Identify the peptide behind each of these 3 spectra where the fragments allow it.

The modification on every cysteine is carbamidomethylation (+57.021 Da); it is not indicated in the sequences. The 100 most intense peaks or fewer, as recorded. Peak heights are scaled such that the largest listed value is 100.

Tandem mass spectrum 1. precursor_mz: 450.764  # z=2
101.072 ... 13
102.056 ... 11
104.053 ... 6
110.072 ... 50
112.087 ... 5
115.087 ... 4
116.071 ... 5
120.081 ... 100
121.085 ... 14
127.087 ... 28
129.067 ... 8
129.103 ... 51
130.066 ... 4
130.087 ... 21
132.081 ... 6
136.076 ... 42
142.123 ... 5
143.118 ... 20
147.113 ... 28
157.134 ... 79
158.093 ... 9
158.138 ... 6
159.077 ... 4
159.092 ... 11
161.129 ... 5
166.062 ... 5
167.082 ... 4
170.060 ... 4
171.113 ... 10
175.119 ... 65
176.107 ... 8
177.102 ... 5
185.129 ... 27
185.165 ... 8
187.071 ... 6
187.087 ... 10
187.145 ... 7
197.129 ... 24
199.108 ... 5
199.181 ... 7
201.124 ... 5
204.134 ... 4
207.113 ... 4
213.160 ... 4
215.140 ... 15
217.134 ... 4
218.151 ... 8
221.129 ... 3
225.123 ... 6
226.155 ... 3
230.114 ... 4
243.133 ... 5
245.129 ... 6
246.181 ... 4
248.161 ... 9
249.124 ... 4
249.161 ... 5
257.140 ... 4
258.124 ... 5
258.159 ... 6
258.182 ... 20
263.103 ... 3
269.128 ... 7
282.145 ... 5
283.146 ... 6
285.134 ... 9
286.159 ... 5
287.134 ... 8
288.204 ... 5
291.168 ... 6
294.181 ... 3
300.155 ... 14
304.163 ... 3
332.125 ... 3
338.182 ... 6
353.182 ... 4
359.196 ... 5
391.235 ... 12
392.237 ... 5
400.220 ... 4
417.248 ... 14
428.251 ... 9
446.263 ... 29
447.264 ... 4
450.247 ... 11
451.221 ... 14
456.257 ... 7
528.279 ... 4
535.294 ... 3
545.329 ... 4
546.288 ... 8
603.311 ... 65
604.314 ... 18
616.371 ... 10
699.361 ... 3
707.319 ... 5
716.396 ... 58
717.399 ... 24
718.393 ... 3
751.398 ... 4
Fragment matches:
m/z 175.119: y1
m/z 304.163: y2
m/z 417.248: y3
m/z 546.288: y4
m/z 603.311: y5
m/z 716.396: y6
m/z 185.129: b2
m/z 158.093: y1-NH3
m/z 287.134: y2-NH3
m/z 400.220: y3-NH3
m/z 528.279: y4-H2O
m/z 699.361: y6-NH3
m/z 157.134: a2
m/z 282.145: internal IGE-H2O
m/z 300.155: internal IGE
m/z 102.056: E immonium
m/z 112.087: R-NH3 immonium
m/z 158.138: a2 isotope
m/z 604.314: y5 isotope
m/z 717.399: y6 isotope
Ranking:
1) AIIGEIER: 0.90
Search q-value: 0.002
Species: Neurospora crassa
Order taken from the database: A1-I2

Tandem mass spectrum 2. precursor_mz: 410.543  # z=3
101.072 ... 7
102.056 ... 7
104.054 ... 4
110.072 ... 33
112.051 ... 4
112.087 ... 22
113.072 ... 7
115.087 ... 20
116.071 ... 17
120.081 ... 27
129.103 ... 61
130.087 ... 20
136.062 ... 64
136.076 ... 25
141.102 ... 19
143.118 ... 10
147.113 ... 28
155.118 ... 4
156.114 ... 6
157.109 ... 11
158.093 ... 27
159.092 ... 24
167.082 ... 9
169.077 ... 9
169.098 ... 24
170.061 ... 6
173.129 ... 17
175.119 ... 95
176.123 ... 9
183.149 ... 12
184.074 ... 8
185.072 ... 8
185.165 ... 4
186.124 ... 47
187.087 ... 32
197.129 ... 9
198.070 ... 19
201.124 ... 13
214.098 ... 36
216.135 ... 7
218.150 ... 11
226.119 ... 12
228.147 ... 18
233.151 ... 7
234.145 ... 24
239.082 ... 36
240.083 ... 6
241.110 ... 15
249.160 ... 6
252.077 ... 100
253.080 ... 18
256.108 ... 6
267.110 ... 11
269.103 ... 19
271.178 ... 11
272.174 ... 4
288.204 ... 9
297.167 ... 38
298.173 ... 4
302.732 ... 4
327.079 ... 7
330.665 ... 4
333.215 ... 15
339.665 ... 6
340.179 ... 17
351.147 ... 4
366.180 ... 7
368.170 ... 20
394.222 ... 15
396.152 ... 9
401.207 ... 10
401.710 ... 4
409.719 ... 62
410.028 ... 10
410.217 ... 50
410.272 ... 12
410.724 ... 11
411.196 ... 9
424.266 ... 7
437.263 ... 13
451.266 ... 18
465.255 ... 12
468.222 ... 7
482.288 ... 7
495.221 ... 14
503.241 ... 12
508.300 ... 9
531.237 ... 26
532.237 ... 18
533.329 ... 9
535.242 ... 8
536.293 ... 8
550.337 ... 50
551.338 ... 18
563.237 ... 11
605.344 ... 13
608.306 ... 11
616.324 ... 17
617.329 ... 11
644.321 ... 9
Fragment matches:
m/z 147.113: y1
m/z 234.145: y2
m/z 333.215: y3
m/z 533.329: y5
m/z 129.103: y1-H2O
m/z 130.087: y1-NH3
m/z 216.135: y2-H2O
m/z 226.119: b2-NH3
m/z 113.072: b2-H2O(2+)
Ranking:
1) KNSSS(+79.97)LSLVSK: 0.50
2) KNSS(+79.97)SLSLVSK: 0.20
3) KNS(+79.97)SSLSLVSK: 0.15
4) anything else: 0.15
Positional isomers that this scan does not fully resolve.
Species: Neurospora crassa

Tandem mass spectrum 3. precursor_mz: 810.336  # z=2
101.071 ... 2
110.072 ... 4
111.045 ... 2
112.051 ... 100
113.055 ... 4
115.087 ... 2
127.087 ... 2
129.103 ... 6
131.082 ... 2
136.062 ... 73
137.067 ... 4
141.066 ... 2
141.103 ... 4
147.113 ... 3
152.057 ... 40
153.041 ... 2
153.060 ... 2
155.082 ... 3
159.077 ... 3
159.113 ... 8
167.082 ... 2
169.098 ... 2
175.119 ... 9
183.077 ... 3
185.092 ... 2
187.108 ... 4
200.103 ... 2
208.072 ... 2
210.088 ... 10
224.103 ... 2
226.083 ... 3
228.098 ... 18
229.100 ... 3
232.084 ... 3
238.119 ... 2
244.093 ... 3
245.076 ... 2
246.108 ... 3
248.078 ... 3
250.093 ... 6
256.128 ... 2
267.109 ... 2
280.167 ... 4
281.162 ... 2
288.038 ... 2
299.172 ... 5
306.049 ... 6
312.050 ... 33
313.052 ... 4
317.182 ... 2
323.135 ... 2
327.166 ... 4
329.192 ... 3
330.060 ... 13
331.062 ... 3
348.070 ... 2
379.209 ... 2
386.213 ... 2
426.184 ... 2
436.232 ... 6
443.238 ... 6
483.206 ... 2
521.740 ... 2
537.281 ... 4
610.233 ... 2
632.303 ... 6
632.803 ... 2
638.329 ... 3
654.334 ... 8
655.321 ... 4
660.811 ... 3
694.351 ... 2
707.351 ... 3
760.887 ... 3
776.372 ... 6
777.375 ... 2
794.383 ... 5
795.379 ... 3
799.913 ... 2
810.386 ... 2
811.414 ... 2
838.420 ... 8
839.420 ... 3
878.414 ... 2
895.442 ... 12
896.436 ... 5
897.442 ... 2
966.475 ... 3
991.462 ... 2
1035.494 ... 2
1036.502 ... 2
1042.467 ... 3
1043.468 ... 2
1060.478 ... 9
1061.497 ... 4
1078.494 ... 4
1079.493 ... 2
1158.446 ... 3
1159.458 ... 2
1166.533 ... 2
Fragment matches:
m/z 175.119: y1
m/z 329.192: y3
m/z 386.213: y4
m/z 443.238: y5
m/z 654.334: y7
m/z 838.420: y9
m/z 895.442: y10
m/z 966.475: y11
m/z 878.414: y10-NH3
m/z 1035.494: y12-H3PO4
m/z 1166.533: y13-H3PO4
m/z 632.303: y14-H3PO4(2+)
m/z 660.811: y15-H3PO4(2+)
m/z 632.803: y14-H3PO4(2+) isotope
m/z 839.420: y9 isotope
m/z 1036.502: y12-H3PO4 isotope
Ranking:
1) SNGPMS(+79.97)AGPSPNGGPGR: 0.90
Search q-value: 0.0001
Species: Neurospora crassa
Order taken from the database: S1-S6, P9-S10, P11-N12, P15-G16

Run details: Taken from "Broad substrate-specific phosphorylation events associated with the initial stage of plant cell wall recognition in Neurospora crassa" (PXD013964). Origin (species): Neurospora crassa. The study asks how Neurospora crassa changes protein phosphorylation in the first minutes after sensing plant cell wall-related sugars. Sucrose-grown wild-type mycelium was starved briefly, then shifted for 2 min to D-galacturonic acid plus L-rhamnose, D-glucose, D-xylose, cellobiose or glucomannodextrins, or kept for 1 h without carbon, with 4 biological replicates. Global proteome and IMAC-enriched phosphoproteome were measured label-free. Protein digestion was performed with trypsin. Mass spectrometer: Q Exactive.